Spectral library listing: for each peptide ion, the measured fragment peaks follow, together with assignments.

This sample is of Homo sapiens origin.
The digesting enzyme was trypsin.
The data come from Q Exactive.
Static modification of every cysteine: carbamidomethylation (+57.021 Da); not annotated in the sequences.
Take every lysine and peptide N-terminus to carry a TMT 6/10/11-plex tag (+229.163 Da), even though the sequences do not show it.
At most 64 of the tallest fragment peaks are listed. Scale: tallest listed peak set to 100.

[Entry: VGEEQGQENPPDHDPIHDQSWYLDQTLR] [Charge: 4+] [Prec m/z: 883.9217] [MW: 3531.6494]
 Product m/z      rel_int   assignment
--------------------------------------
     110.071           54   immonium H
     120.080           22
     136.075           14   immonium Y
     158.092            6       y1-NH3
     169.060            8
     175.119           18           y1
     176.159            8
     186.087           10  internal-QG
     188.159            6
     230.170           44    whole tag
     235.107            6
     241.081           10
     244.092            9  internal-EN
     253.093           29  internal-DH
     298.102            7
     305.181            8
     310.139            8 internal-PPD
     329.238           17           b1
     359.212           20
     376.275           20
     386.260           11           b2
     443.237            7
     447.161            7
     458.281            7
     463.228            7 internal-HDPI
     465.172           13 internal-PDHD
     472.296           10
     473.327          100
     487.306            6           a3
     489.359            8
     500.281            6       y4-NH3
     515.301           39           b3
     517.308           33           y4
     536.268           10
     544.214            9
     562.224           30 internal-PPDHD
     600.787           15
     609.353           26
     616.350            8           a4
     626.336            6       b4-H2O
     632.338           12           y5
     644.344           40           b4
     661.370            7
     707.836            8
     721.406            6
     735.394            9
     745.419           16           y6
     756.425            7
     772.395           14           b5
     778.427           30
     829.421           20           b6
     859.470            9
     908.480           19           y7
     957.483           13           b7
    1086.522           13           b8
    1094.559           10           y8
    1108.531           12
    1181.590           13           y9
    1183.548            7       b9-NH3
    1200.565           21           b9
    1292.630           10      y10-NH3
    1309.649            9          y10
    1424.672           13          y11
    1772.882            8
Estimated probability: 0.99

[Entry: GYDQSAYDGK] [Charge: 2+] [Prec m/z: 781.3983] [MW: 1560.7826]
 Product m/z      rel_int   assignment
--------------------------------------
     110.071            3
     136.076           11   immonium Y
     158.092            2
     158.135            2
     159.133            3
     175.119            6
     175.156            5
     176.159           12
     188.159           18
     229.166            3
     230.170          100    whole tag
     247.196            2
     248.180            3
     259.196            6           a1
     269.123            2
     273.212            2
     274.187            5
     275.171            2
     276.168            3
     287.191           18           b1
     313.243            2
     315.258            3
     331.217            2
     343.253            2
     345.197            2
     358.228            2
     359.211            2
     376.275           14           y1
     390.200            2
     408.154            2
     422.259           18           a2
     433.296           66           y2
     450.254           12           b2
     467.281            5
     493.295            6
     548.322           14           y3
     565.281           72           b3
     582.308            5
     665.343            6           a4
     693.338           19           b4
     711.387           11           y4
     712.331            2
     750.357            2
     752.376           10
     762.363            4       b5-H2O
     763.418            2
     772.397            2 precursor-H2O++
     823.416           10           a6
     833.398            4       b6-H2O
     851.404           14           b6
     869.455            8           y6
     979.508            3       y7-H2O
     980.491            5       y7-NH3
     986.479            5           a7
     997.517            6           y7
    1014.473            4           b7
    1057.512            2
    1112.536            2           y8
    1129.498           18           b8
    1186.522            3           b9
    1204.528            2
    1386.643            2
    1403.658            8
    1404.661           14
Estimated probability: 0.99

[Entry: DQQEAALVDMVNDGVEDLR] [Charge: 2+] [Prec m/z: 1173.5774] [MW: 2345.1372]
 Product m/z      rel_int   assignment
--------------------------------------
     113.866            5
     114.218            5
     136.156            5
     156.113            8
     157.446            6
     158.092            8       y1-NH3
     167.265            6
     175.118           33           y1
     176.159            9
     230.170           18    whole tag
     252.587            7
     271.175            6       y2-NH3
     273.211           10
     288.202          100           y2
     309.696            6
     345.196           44           b1
     345.666            6
     349.625            6
     362.222            8
     403.228            7           y3
     408.146            6
     445.260            9           a2
     473.254           23           b2
     540.660            8
     573.320           18           a3
     577.221            6
     601.313           11           b3
     686.357            6
     688.359           45           y6
     702.359            8           a4
     730.354           26           b4
     801.390           29           b5
     803.386            8           y7
     829.015            7
     844.442            8
     872.430           22           b6
     985.507           12           b7
    1146.437            8
    1147.543           10          y10
    1199.602           11           b9
    1522.343            7
    2228.051            8
    2273.821            7
Estimated probability: 0.99